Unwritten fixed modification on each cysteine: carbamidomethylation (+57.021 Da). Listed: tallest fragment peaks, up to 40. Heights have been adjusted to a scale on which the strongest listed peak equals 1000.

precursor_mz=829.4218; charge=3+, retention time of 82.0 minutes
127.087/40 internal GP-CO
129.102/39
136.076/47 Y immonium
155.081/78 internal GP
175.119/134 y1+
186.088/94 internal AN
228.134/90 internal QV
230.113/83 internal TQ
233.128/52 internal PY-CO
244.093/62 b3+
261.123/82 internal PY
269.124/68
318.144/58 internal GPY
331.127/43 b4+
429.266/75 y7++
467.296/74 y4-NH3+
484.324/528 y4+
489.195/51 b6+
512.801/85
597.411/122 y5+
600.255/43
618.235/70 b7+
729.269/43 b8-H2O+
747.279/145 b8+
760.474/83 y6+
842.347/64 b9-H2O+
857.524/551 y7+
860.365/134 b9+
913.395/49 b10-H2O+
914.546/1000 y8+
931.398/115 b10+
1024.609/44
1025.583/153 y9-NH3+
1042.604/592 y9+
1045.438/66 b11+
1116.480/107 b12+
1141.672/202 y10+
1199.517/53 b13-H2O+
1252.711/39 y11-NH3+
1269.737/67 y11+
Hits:
- AGDSSAEELANATQVQGPYLPIVR, high, 99%
PTMs: none | Mass error: -0.5 ppm | Bond coverage: 18 of 23 | Protein match: 60S ribosomal protein L13 (LOC101262297, A0A3Q7JCM5) | Taxon: Solanum lycopersicum | Measured neutral mass: 2485.244 Da | Residues whose order the peaks leave open: A1-D3, S5-A6, P21-V23

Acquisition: The sample analysed here came from Solanum lycopersicum. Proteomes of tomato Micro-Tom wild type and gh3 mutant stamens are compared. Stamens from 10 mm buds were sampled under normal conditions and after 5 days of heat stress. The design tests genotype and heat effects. Conditions of this sample: strain: Micro-Tom; material: stamens from 10 mm floral buds. Digestion was done with trypsin. For these measurements the instrument was Q Exactive.